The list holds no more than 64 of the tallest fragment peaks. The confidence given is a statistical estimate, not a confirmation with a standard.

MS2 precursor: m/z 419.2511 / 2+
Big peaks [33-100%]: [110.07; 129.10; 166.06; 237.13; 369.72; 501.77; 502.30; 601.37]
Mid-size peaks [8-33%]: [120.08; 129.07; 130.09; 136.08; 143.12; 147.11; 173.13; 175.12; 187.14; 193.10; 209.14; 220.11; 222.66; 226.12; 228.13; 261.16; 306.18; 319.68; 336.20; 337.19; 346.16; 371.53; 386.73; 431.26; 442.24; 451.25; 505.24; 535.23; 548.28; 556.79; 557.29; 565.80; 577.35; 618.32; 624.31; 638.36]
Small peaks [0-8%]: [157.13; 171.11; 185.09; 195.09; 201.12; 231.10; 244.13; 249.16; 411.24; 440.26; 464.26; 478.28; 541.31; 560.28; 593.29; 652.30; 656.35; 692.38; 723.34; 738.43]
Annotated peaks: 147.11 = y1 | 261.16 = y2 | 431.26 = y4 | 502.30 = y5 | 601.37 = y6 | 738.43 = y7 | 369.72 = y7++ | 237.13 = b2 | 336.20 = b3 | 464.26 = b5 | 129.10 = y1-H2O | 130.09 = y1-NH3 | 244.13 = y2-NH3 | 337.19 = b7-H2O++ | 209.14 = a2 | 129.07 = internal AG | 143.12 = internal VA-CO | 171.11 = internal VA | 228.13 = internal LN | 110.07 = imm. H
Rank 1: VHVAGLNK
Estimated confidence: very high
Competing matches: none in contention
Elemental formula: C37H64N12O10
Calculated mass: 836.4868 Da
Precursor error: +1.0 ppm
Neutral mass: 836.488 Da
Residues the ladder does not order: none

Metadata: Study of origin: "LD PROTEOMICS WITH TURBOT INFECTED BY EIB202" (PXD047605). The sample derives from Scophthalmus maximus. Sample details: material: liver lipid droplets; time: 48 hours post-injection; treatment: PBS injection (control). Digestion of the proteins employed trypsin. Note that the data were acquired on Q Exactive HF with HCD fragmentation.